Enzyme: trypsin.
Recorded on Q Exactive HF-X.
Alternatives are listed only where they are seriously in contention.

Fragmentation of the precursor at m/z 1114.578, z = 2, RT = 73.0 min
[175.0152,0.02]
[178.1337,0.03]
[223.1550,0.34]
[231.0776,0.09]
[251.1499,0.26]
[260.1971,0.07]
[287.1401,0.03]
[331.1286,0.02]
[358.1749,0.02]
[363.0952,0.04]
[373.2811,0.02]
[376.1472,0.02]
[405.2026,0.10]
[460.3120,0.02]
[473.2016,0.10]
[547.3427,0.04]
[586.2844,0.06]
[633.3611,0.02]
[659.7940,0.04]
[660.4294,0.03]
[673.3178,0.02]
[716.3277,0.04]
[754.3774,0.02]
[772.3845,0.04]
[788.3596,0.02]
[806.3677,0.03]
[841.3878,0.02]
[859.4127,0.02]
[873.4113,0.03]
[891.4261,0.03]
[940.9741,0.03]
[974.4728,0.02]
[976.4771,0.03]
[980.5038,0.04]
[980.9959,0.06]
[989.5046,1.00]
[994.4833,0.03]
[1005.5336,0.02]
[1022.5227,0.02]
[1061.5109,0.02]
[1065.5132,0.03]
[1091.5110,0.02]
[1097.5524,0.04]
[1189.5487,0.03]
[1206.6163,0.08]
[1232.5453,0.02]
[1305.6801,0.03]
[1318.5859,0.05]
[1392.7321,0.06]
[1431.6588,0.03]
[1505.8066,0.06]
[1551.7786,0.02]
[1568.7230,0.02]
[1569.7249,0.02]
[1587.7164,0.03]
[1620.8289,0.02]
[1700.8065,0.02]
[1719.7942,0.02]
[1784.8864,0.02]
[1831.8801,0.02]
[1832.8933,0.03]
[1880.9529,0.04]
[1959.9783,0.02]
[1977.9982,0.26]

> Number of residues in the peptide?
The peptide is 20 residues long.

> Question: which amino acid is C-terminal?
Lysine, symbol K.

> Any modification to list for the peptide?
Yes. Modification(s): deamidation on N6.

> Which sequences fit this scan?
HIPPYN[Deamidated]LSVSNSEELSSILK [98%]

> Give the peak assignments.
260.1971  y_2+
373.2811  y_3+
460.3120  y_4+
547.3427  y_5+
660.4294  y_6+
1005.5336  y_9+
1206.6163  y_11+
1305.6801  y_12+
1392.7321  y_13+
1505.8066  y_14+
1620.8289  y_15+
1880.9529  y_17+
940.9741  y_17++
1977.9982  y_18+
989.5046  y_18++
251.1499  b_2+
1022.5227  b_9+
1568.7230  b_14+
1959.9783  y_18-H2O+
980.5038  y_18-H2O++
980.9959  y_18-NH3++
976.4771  b_18-NH3++
223.1550  a_2+
358.1749  internal PPY
376.1472  internal PYN[Deamidated]
473.2016  internal PPYN[Deamidated]
586.2844  internal PPYN[Deamidated]L
673.3178  internal PPYN[Deamidated]LS
1569.7249  b_14+ isotope

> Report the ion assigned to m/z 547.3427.
m/z 547.3427 is assigned as y_5+, that is, the last 5 residues (SSILK), charge 1+.